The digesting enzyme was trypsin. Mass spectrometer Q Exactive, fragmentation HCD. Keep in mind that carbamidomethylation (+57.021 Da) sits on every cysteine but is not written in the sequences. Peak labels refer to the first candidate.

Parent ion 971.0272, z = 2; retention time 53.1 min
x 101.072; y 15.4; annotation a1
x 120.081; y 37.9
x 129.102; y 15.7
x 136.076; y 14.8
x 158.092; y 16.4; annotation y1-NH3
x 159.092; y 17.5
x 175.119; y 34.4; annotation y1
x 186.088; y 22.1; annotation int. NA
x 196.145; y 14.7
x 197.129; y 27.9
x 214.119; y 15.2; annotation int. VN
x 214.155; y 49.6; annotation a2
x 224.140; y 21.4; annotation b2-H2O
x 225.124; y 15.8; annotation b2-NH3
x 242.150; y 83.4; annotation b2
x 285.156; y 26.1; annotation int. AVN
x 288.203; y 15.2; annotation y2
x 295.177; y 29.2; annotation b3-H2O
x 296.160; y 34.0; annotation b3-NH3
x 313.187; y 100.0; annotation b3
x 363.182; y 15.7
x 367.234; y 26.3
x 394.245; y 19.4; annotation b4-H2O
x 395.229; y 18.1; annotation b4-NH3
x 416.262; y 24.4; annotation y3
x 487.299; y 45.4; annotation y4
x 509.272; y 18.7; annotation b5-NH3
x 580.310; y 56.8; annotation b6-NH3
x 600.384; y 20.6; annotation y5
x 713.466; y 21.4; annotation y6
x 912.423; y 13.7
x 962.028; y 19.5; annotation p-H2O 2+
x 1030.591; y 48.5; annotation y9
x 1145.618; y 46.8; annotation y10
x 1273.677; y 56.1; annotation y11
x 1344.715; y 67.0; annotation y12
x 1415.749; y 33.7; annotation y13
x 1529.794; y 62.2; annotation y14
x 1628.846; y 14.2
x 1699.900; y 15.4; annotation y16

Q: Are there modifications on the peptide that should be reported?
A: Negative.

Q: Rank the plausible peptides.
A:
#1 QLAVNAAQDSTELLAQLR 0.99

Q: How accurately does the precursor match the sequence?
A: theoretical_mz=971.0236; error=+3.7 ppm.

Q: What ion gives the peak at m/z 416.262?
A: The ion at m/z 416.262 is y3, corresponding to the last 3 residues (QLR), charge 1+.

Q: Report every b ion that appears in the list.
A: b2 and b3.